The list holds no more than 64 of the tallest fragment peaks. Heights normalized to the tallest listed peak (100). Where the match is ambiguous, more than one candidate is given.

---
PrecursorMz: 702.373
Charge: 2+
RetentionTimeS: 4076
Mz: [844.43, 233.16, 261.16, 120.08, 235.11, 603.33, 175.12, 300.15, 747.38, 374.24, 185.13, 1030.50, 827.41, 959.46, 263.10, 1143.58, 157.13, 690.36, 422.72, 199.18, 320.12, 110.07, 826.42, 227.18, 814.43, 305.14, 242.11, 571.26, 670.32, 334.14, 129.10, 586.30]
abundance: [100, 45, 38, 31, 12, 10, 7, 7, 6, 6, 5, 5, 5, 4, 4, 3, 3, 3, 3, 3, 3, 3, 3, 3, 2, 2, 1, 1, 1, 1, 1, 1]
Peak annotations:
  120.08 imm F
  157.13 internal-LA-CO
  175.12 y1
  185.13 internal-LA
  199.18 internal-LL-CO
  227.18 internal-LL
  233.16 a2
  242.11 internal-PGS
  261.16 b2
  300.15 internal-LAD
  374.24 b3
  422.72 y8²⁺
  571.26 internal-PGSPTM
  586.30 y5-NH3
  603.33 y5
  690.36 y6
  747.38 y7
  826.42 y8-H2O
  827.41 y8-NH3
  844.43 y8
  959.46 y9
  1030.50 y10
  1143.58 y11
What it could be: {"FLLADPGSPTMVR": "very strong"}
Elemental formula: C63H102N16O18S
Calculated monoisotopic mass: 1402.7279 Da
Bonds covered: 8 of 12
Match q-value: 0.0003
Precursor neutral mass: 1402.731 Da
Order not fixed by the main ion series: F1-L2, P9-V12

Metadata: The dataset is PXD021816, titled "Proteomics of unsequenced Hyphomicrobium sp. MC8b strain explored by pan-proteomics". organism=Hyphomicrobium sp. MC8b. The sample: strain: MC8b; material: cells; medium: mineral minimal medium; time: exponential phase; genome: PRJEB40967. The digest was prepared with trypsin. For these measurements the instrument was Q Exactive HF.